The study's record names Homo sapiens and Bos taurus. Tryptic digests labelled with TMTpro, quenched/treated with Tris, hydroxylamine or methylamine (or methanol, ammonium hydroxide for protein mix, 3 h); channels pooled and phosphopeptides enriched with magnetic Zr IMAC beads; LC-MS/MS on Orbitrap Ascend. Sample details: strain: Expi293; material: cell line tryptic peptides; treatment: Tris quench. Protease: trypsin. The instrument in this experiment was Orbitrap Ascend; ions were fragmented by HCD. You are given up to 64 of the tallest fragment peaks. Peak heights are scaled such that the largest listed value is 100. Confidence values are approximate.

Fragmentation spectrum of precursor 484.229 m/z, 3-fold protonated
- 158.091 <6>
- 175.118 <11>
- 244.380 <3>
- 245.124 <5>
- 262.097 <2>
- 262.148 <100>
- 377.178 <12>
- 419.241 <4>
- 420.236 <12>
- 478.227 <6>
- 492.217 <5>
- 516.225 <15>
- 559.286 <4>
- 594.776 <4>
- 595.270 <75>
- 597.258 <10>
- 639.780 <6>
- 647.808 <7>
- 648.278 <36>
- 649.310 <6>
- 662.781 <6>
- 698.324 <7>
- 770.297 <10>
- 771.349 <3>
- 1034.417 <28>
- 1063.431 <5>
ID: [TMTpro]-DYDRGYDSR (secure, 99%)
Modifications: a TMTpro tag on the N-terminus
Molecular formula: C55[13C]7H92N16[15N]2O22
Monoisotopic mass: 1449.6809 Da
Intensity explained: 68%
Bond coverage: 6 of 8
Precursor neutral mass: 1449.665 Da
Residues the ladder does not order: Y2-D3, G5-Y6
Identified fragments:
- 158.091 <6> <y1-NH3+>
- 175.118 <11> <y1+>
- 244.380 <3> <none>
- 245.124 <5> <y2-NH3+>
- 262.097 <2> <none>
- 262.148 <100> <y2+>
- 377.178 <12> <y3+>
- 419.241 <4> <none>
- 420.236 <12> <b1+>
- 478.227 <6> <p-H2O+++>
- 492.217 <5> <int. YDRG>
- 516.225 <15> <y8++>
- 559.286 <4> <none>
- 594.776 <4> <none>
- 595.270 <75> <b7++>
- 597.258 <10> <y5+>
- 639.780 <6> <none>
- 647.808 <7> <none>
- 648.278 <36> <none>
- 649.310 <6> <none>
- 662.781 <6> <none>
- 698.324 <7> <b3+>
- 770.297 <10> <none>
- 771.349 <3> <none>
- 1034.417 <28> <none>
- 1063.431 <5> <none>